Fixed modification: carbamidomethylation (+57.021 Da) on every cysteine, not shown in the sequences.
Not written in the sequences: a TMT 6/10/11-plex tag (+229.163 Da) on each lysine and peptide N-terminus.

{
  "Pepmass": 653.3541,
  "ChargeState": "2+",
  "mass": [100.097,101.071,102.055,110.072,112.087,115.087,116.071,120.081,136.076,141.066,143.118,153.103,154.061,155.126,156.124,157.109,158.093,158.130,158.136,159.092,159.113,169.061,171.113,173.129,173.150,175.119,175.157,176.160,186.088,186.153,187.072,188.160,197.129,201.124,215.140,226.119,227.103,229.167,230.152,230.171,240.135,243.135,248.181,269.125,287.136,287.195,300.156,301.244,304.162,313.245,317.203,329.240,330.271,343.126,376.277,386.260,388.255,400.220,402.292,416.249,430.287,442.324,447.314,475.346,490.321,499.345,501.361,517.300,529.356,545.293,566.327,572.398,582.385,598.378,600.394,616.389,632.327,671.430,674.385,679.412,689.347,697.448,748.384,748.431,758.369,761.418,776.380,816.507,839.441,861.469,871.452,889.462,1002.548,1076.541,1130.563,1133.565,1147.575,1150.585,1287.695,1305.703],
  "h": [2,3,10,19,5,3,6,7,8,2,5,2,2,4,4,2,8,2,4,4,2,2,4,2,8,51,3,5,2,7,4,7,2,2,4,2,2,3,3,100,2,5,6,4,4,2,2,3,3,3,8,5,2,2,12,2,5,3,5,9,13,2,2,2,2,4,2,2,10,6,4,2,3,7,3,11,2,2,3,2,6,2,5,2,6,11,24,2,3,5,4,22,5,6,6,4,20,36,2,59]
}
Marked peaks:
175.12  y(1)
304.16  y(2)
674.39  y(6)
761.42  y(7)
416.25  b(1)
545.29  b(2)
632.33  b(3)
689.35  b(4)
776.38  b(5)
889.46  b(6)
1002.55  b(7)
157.11  y(1)-H2O
158.09  y(1)-NH3
287.14  y(2)-NH3
400.22  y(3)-NH3
758.37  b(5)-H2O
871.45  b(6)-H2O
388.26  a(1)
517.30  a(2)
748.38  a(5)
861.47  a(6)
1305.70  p
102.06  imm(E)
112.09  imm(R-NH3)
159.09  imm(W)
230.17  whole tag
Proposed sequence: WESGSLLER 99%
Mods: only the fixed ones
Monoisotopic mass: 1304.6928 Da
Explained intensity: 51%
Cleavages seen: 8 of 8
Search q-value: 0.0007
From protein: Transcription elongation regulator 1 (TCERG1, O14776)
Position in protein: 931-939
Measured neutral mass: 1304.694 Da
Order not fixed by the main ion series: none

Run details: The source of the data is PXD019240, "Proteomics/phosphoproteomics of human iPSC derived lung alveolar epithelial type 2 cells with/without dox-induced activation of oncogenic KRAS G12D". The sample derives from Homo sapiens. The sample was digested using trypsin. Acquired on Q Exactive HF-X. Note that fragments of known charge are reported as if singly charged.